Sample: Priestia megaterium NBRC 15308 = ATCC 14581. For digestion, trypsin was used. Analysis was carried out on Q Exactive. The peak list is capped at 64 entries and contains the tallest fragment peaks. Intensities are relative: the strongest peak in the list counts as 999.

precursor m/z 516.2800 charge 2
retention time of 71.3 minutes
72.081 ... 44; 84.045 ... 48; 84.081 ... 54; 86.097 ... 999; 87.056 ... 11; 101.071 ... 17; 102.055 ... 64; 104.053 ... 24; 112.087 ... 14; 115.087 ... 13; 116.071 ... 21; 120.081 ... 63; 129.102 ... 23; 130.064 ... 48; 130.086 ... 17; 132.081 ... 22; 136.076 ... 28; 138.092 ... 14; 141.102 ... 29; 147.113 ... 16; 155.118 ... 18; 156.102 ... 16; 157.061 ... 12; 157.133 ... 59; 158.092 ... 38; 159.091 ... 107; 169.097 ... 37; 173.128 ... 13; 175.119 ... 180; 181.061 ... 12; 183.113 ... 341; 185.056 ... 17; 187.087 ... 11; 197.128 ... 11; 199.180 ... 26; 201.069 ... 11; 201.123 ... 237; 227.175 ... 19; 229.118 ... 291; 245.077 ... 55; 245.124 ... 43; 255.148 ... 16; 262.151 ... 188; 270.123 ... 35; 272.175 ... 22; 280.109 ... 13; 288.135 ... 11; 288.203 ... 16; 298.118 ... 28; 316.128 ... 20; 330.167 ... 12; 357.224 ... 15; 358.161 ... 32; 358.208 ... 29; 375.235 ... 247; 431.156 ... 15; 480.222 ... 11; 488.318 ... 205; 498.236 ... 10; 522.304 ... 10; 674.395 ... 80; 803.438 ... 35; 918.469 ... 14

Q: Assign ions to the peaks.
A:
- y1 +R, 175.119
- y2 +S, 262.151
- y3 +L, 375.235
- y4 +I, 488.318
- y5 +W, 674.395
- y6 +E, 803.438
- y7 +D, 918.469
- b2 +LD, 229.118
- b3 +E, 358.161
- y1-NH3, 158.092
- y2-NH3, 245.124
- y3-H2O, 357.224
- y3-NH3, 358.208
- a2, 201.123
- a3, 330.167
- internal IL-CO, 199.180
- internal IL, 227.175
- internal DE, 245.077
- internal EW-CO, 288.135
- internal EW-H2O, 298.118
- internal EW, 316.128
- internal DEW, 431.156
- Imm-E-H2O, 84.045
- Imm-L/I, 86.097
- Imm-E, 102.055
- Imm-R-NH3, 112.087
- Imm-W, 159.091

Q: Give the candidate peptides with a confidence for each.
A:
#1 LDEWILSR, 0.99

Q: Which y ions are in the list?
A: y1, y2, y3, y4, y5, y6 and y7.